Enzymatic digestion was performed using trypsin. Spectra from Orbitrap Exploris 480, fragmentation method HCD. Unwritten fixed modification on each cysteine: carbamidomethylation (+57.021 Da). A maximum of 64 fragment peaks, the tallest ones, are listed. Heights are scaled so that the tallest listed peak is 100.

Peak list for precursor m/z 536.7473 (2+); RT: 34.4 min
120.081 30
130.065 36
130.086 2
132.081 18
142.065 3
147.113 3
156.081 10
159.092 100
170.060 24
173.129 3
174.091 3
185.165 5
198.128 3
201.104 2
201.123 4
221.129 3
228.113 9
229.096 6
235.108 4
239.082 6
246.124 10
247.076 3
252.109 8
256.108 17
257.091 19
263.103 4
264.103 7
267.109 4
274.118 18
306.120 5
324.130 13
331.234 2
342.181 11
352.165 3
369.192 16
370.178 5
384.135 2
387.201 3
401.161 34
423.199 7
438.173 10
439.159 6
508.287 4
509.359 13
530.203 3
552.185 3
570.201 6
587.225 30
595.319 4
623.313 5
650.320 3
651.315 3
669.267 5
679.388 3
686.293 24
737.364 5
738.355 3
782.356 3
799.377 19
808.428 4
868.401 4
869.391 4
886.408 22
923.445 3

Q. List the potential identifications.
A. WSLVGEHNM, confident, 99%

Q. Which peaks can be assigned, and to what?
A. 159.092: imm W, 173.129: int. SL-CO, 201.123: int. SL, 246.124: a2, 247.076: y2-NH3, 252.109: int. HN, 256.108: b2-H2O, 257.091: y4-NH3²⁺, 264.103: y2, 267.109: int. EH, 274.118: b2, 306.120: int. GEH-H2O, 324.130: int. GEH, 369.192: b3-H2O, 384.135: y3-NH3, 387.201: b3, 401.161: y3, 423.199: int. VGEH, 438.173: int. GEHN, 530.203: y4, 570.201: y5-NH3, 587.225: y5, 669.267: y6-NH3, 686.293: y6, 782.356: y7-NH3, 799.377: y7, 868.401: y8-H2O, 869.391: y8-NH3, 886.408: y8, 923.445: b8

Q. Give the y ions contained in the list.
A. y2, y3, y4, y5, y6, y7 and y8.

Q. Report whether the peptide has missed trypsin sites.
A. It has none.

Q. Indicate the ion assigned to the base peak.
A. For m/z 159.092, the assignment is imm W: the immonium ion of tryptophan.